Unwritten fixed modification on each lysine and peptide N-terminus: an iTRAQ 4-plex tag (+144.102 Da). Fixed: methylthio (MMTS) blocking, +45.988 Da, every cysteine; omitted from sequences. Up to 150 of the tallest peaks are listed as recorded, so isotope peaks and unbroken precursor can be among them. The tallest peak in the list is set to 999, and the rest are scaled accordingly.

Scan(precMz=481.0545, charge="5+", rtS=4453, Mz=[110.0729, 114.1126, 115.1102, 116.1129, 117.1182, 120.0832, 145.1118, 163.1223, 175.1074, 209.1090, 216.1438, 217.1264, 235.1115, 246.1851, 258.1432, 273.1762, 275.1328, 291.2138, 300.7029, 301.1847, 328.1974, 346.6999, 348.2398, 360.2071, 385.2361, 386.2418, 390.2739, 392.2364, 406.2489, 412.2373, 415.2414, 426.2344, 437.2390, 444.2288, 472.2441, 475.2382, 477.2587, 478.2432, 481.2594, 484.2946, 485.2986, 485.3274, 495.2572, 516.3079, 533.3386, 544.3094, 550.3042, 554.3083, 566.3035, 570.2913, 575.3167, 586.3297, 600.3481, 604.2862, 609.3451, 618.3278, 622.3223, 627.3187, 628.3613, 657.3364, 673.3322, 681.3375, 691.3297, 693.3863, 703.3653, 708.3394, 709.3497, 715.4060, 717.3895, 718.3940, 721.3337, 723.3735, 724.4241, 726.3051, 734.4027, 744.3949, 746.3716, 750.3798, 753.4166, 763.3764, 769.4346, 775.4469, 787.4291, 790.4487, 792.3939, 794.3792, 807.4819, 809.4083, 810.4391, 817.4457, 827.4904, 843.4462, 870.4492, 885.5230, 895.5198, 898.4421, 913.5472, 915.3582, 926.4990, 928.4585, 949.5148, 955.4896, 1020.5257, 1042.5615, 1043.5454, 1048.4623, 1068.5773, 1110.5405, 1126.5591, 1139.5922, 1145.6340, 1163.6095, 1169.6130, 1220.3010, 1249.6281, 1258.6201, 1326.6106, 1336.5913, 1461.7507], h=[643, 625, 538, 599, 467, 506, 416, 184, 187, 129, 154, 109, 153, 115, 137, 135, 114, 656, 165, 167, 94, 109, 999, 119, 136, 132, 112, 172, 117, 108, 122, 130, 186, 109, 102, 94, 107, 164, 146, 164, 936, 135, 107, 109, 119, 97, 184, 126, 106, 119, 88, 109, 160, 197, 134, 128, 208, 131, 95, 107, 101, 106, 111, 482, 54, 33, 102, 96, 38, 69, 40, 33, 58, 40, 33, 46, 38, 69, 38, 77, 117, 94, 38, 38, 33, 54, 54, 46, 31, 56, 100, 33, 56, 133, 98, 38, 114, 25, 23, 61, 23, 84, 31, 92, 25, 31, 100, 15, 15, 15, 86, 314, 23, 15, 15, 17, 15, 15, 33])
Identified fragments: y1 (291.21), y2 (348.24), y3 (485.30), y5 (693.39), y8 (1068.58), y9 (1139.59), b1 (216.14), b4(2+) (346.70), b9 (1163.61), b6-NH3(2+) (437.24), internal GM[Oxidation]K (477.26), H immonium (110.07), F immonium (120.08), reporter (114.11), reporter (115.11), reporter (116.11), reporter (117.12)
Top hit: AGM[Oxidation]KPTSEGVADFLAHHGK
Probability correct: 90%
PTMs: oxidation on M3 | Calculated monoisotopic mass: 2400.2585 Da | Precursor mass error: -9.3 ppm | Order taken from the database: G2-K4, P5-G9, D12-L14, A15-H16

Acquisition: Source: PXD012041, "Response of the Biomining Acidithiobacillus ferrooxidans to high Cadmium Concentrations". This sample is of Acidithiobacillus ferrooxidans ATCC 53993 origin. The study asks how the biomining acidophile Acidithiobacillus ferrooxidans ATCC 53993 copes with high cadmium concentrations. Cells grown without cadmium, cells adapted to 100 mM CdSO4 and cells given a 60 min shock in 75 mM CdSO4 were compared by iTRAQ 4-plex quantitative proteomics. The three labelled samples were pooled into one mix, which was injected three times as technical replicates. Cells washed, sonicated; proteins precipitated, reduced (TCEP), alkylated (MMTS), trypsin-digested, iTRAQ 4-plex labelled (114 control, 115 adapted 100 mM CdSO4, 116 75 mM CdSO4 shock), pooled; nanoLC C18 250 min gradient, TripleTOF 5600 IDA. Proteins were cut into peptides with trypsin. Acquisition instrument: TripleTOF 5600.